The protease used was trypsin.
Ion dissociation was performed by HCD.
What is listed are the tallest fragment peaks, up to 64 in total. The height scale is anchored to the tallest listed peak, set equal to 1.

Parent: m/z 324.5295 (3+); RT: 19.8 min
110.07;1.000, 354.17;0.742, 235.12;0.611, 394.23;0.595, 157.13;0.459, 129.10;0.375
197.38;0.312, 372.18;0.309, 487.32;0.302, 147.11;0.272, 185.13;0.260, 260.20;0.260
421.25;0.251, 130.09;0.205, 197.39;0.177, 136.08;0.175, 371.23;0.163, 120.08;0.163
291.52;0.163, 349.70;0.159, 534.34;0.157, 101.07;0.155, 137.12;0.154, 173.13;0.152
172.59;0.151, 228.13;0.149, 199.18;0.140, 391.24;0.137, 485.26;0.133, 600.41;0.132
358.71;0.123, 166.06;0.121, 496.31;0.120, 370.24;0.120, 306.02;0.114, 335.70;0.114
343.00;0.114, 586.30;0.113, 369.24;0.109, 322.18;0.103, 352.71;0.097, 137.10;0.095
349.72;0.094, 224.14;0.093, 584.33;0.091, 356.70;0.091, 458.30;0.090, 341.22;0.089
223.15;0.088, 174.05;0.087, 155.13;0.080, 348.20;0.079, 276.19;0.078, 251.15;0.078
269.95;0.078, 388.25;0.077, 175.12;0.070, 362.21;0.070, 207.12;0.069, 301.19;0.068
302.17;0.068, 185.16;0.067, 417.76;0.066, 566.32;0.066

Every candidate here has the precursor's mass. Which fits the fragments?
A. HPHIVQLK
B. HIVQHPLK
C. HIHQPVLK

Choose A, HPHIVQLK. Matched b and y ions stand at 12 for A, 5 for B and 5 for C.

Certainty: very high
Ion assignments:
110.07,Imm-H
354.17,b3-H2O
235.12,b2
129.10,y1-H2O
372.18,b3
487.32,y4
147.11,y1
260.20,y2
130.09,y1-NH3
371.23,y3-NH3
101.07,Imm-Q
228.13,int. VQ
485.26,b4
600.41,y5
370.24,y3-H2O
369.24,y6^2
584.33,b5
356.70,b6^2
341.22,int. IVQ
223.15,int. HI-CO
348.20,int. PHI
251.15,int. HI
388.25,y3
207.12,a2
417.76,y7^2
566.32,b5-H2O